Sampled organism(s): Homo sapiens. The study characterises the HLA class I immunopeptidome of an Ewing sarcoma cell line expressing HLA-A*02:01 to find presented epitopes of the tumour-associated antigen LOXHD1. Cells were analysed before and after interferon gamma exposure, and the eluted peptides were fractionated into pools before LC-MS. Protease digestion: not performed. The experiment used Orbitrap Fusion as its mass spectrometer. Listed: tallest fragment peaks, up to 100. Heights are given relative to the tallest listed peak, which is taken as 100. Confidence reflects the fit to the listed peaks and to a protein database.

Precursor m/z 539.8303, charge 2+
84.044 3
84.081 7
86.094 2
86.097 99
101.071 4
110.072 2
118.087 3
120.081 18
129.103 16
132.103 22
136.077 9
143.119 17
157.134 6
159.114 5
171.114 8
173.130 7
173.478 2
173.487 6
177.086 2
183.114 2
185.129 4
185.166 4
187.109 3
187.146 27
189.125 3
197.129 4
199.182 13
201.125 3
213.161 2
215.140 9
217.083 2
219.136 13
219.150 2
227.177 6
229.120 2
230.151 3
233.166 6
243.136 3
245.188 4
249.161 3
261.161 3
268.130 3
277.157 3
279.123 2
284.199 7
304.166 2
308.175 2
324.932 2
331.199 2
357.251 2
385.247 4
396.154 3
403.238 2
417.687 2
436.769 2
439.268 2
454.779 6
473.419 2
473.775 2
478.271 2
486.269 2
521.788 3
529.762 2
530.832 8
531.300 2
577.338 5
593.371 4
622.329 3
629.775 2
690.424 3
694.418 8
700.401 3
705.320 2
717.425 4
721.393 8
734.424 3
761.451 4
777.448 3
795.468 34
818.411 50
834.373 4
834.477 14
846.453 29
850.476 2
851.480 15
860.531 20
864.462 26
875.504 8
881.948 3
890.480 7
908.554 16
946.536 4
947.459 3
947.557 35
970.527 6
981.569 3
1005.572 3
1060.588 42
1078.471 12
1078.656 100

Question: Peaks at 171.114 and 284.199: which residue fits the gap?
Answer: The gap comes to 113.085. The residue that fits is leucine or isoleucine (L/I), residue mass 113.084.

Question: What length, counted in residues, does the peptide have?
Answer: Residues: 10.

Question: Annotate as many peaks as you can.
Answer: y1 132.103; y2 219.136; y5 593.371; y6 694.418; y7 795.468; y8 908.554; y8 2+ 454.779; b2 171.114; b3 284.199; b4 385.247; b8 860.531; b9 947.557; y2-H2O 201.125; a2 143.119; a4 357.251; precursor-H2O 2+ 530.832; precursor 1078.656; int TTK 331.199; int TTKF 478.271; imm. K-NH3 84.081; imm. L/I 86.097; imm. F 120.081

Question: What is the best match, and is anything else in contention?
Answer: GLLTTKFVSL (prob. 0.99)

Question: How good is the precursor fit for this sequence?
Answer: The error is +2.5 ppm, given a calculated m/z of 539.8290.

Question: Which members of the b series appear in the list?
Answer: b2, b3, b4, b8 and b9.

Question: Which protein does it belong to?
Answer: Transcription factor E2F4 (E2F4, Q16254), residues 23 to 32 (other genes whose proteins hold it: 1).